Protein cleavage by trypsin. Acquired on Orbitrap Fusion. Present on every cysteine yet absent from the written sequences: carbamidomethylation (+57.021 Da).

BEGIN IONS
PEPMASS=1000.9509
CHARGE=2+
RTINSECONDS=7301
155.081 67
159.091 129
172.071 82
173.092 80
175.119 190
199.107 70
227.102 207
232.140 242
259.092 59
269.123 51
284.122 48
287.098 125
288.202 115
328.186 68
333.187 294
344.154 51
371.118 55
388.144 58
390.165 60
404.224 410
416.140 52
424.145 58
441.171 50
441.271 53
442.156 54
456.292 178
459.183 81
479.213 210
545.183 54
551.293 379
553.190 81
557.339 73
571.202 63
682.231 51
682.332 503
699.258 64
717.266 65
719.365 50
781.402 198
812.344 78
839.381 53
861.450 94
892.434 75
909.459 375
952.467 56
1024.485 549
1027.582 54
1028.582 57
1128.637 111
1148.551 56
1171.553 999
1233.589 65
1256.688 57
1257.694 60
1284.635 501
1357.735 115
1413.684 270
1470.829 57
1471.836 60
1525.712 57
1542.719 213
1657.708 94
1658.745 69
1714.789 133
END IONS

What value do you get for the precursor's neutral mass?
Applying (m/z − 1.00728) × 2 yields 1999.887 Da.

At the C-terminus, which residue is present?
Residue: arginine (R).

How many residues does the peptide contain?
18 amino acid residues.

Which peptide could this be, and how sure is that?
{"ATNGDEELFDQVMFATGR": "99%"}

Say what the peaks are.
[(155.08, "b2-H2O+"), (172.07, "int(NG)"), (173.09, "b2+"), (175.12, "y1+"), (232.14, "y2+"), (259.09, "int(EE)"), (269.12, "b3-H2O+"), (287.10, "int(NGD)"), (333.19, "y3+"), (344.15, "b4+"), (388.14, "int(TNGD)"), (404.22, "y4+"), (416.14, "int(NGDE)"), (441.17, "b5-H2O+"), (442.16, "b5-NH3+"), (459.18, "b5+"), (551.29, "y5+"), (571.20, "b6-NH3+"), (682.33, "y6+"), (699.26, "b7-H2O+"), (717.27, "b7+"), (781.40, "y7+"), (812.34, "b8-H2O+"), (892.43, "y8-NH3+"), (909.46, "y8+"), (1024.49, "y9+"), (1171.55, "y10+"), (1284.64, "y11+"), (1413.68, "y12+"), (1542.72, "y13+")]